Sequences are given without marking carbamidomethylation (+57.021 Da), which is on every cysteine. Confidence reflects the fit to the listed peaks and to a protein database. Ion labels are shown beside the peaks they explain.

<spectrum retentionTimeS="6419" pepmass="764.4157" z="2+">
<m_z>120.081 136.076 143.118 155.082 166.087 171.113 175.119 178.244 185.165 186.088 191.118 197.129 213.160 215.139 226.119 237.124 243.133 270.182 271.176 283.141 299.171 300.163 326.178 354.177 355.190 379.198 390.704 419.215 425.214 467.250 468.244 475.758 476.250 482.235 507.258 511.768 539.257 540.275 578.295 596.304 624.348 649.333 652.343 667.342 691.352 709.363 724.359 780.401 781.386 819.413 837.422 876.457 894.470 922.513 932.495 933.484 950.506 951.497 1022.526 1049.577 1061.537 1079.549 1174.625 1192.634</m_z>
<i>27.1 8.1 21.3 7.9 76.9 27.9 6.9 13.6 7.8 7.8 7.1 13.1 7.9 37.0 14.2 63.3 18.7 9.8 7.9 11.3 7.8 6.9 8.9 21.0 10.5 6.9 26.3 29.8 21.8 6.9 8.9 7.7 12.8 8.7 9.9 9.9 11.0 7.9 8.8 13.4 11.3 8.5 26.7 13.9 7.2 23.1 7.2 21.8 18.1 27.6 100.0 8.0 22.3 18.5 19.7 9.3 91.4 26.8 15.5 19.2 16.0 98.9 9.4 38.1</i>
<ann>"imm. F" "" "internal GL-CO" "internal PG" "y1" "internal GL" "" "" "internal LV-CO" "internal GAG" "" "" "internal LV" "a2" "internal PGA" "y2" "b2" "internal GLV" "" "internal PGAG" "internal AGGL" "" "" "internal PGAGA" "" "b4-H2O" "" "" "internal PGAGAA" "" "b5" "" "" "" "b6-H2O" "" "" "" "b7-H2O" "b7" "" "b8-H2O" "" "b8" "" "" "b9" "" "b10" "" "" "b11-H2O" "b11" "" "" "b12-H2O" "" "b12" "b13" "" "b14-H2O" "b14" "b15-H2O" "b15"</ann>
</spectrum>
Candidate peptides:
#1 ELPGAGAAGGLGAGLVAF [99%]
Modified residues: none | Formula: C69H110N18O21 | Calculated mass: 1526.8093 Da | Precursor error: +4.9 ppm | Share of listed intensity explained: 56% | Bond coverage: 13 of 17 | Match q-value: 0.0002 | Observed mass: 1526.817 Da | Residues whose order the peaks leave open: E1-L2, P3-A5, G6-A7

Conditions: Sample from Moorella thermoacetica ATCC 39073. Conditions of this sample: strain: ATCC 39073. Digestion of the proteins employed trypsin. Fragmentation: HCD; instrument: Orbitrap Fusion Lumos.